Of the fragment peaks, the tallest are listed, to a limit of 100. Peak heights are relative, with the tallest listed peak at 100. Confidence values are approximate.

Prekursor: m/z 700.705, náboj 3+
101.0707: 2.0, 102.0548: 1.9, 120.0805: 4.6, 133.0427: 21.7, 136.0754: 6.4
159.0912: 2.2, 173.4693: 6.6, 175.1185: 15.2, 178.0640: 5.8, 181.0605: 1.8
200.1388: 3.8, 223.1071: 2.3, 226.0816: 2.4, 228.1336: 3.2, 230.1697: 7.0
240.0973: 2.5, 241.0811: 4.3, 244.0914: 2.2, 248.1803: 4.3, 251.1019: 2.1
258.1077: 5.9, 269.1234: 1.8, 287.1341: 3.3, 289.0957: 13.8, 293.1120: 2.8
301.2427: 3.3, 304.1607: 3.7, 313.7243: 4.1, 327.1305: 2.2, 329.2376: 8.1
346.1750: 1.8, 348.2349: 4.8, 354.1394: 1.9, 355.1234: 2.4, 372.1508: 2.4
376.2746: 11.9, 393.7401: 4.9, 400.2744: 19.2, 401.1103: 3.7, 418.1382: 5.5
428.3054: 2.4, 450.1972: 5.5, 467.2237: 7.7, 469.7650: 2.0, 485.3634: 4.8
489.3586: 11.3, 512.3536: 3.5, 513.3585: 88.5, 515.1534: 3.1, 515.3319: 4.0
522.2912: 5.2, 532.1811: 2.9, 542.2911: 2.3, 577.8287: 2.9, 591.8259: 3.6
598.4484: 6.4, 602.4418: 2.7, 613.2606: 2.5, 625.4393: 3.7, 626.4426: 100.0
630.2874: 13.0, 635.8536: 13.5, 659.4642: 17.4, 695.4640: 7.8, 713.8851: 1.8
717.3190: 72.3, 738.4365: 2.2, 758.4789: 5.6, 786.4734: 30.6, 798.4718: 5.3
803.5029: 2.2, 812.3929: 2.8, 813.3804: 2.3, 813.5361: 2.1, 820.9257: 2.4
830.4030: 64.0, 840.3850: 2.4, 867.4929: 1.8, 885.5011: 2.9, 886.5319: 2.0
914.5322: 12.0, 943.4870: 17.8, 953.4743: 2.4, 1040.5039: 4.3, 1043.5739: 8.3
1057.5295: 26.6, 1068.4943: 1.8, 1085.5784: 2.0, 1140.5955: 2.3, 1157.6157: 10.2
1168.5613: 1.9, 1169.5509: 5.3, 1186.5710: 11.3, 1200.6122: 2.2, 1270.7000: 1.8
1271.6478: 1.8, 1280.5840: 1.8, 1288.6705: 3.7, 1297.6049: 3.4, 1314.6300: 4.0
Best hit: [TMT6plex]-VALIC[Carbamidomethyl]QENLISYYER - 0.99
Elemental formula: C91[13C]4H151N22[15N]O28S
Explained intensity: 78%
Cleavages seen: 14 of 14
Source protein: Arylalkylamine N-acetyltransferase-like protein (CTHT_0029640, G0S8E9)
Position in protein: 292-306
Protein's organism: Chaetomium thermophilum
Neutral mass: 2099.093 Da
Labelled peaks: 101.0707 imm. Q | 102.0548 imm. E | 133.0427 imm. C(cam) | 136.0754 imm. Y | 175.1185 y1 | 200.1388 NL-CO internal | 223.1071 SY-CO internal | 226.0816 EN-H2O internal | 228.1336 NL internal | 230.1697 intact tag | 240.0973 QE-H2O internal | 244.0914 EN internal | 251.1019 SY internal | 258.1077 QE internal | 287.1341 y2-NH3 | 289.0957 C[Carbamidomethyl]Q internal | 293.1120 YE internal | 301.2427 a1 | 304.1607 y2 | 327.1305 YY internal | 329.2376 b1 | 354.1394 QEN-H2O internal | 372.1508 QEN internal | 400.2744 b2 | 418.1382 C[Carbamidomethyl]QE internal | 450.1972 y3-NH3 | 467.2237 y3 | 485.3634 a3 | 513.3585 b3 | 532.1811 C[Carbamidomethyl]QEN internal | 598.4484 a4 | 613.2606 y4-NH3 | 626.4426 b4 | 630.2874 y4 | 717.3190 y5 | 758.4789 a5 | 786.4734 b5 | 812.3929 y6-H2O | 813.3804 y6-NH3 | 830.4030 y6 | 886.5319 a6 | 914.5322 b6 | 943.4870 y7 | 1040.5039 y8-NH3 | 1043.5739 b7 | 1057.5295 y8 | 1140.5955 b8-NH3 | 1157.6157 b8 | 1168.5613 y9-H2O | 1169.5509 y9-NH3 | 1186.5710 y9 | 1270.7000 b9 | 1297.6049 y10-NH3 | 1314.6300 y10

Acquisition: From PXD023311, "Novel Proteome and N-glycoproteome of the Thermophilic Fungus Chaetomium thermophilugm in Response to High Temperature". Source organism: Thermochaetoides thermophila. Conditions of this sample: strain: CGMCC 3.17990; material: mycelium; medium: CCM medium; time: 3 days growth; temperature: 30, 50 and 55 °C mixed in one TMT set; fraction: 9. Enzyme used for proteolysis: trypsin. The spectra come from Q Exactive Plus, and fragmentation was by HCD.